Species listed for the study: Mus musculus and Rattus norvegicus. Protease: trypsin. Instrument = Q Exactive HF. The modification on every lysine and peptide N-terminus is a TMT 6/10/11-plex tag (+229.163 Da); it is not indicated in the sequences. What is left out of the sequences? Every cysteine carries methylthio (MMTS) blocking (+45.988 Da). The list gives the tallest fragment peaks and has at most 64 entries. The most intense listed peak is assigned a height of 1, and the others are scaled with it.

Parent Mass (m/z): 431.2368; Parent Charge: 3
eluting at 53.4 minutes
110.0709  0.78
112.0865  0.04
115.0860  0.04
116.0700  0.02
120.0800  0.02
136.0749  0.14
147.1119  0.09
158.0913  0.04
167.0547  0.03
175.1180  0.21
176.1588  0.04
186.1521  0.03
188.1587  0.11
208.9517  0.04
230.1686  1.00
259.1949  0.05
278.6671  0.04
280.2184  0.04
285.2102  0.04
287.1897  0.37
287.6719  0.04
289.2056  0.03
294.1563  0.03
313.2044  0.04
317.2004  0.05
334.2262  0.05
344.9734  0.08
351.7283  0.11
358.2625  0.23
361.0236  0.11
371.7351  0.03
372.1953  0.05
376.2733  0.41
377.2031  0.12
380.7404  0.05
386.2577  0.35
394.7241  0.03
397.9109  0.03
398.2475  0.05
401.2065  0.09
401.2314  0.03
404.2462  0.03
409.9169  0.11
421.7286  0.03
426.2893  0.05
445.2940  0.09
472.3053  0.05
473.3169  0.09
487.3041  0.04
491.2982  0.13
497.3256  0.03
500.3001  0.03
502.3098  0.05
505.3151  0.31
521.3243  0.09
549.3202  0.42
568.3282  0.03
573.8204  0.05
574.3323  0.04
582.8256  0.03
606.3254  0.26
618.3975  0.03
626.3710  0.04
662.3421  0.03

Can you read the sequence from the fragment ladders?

The neutral mass of the precursor (m/z 431.2368, 3+) is 1290.689 Da.

y ions: C-terminus first, starting mass water plus a proton (19.018):
y1 376.2733: +357.2555 = K(+229.16)
y2 491.2982: +115.0249 = D
y3 606.3254: +115.0272 = D
The gap from the last y ion to the whole peptide (MH+) is 685.37, which corresponds to a gap, not read here

The b-ion series, read from the N-terminus, with a start of 1.007 (one proton):
b1 287.1897: +286.1824 = G with the terminal +229.16
b2 386.2577: +99.0680 = V
b3 549.3202: +163.0625 = Y

Joining the ladders at b 549.3202 and y 606.3254: 137.06 = H

The peptide GVYHDDK is the match, with a theoretical mass of 1290.697 Da.

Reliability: 99%
Peak identities: 110.0709 -> imm H | 136.0749 -> imm Y | 230.1686 -> tag ion | 259.1949 -> a1 | 287.1897 -> b1 | 358.2625 -> a2 | 372.1953 -> y4++ | 376.2733 -> y1 | 386.2577 -> b2 | 401.2065 -> b5++ | 491.2982 -> y2 | 521.3243 -> a3 | 549.3202 -> b3 | 606.3254 -> y3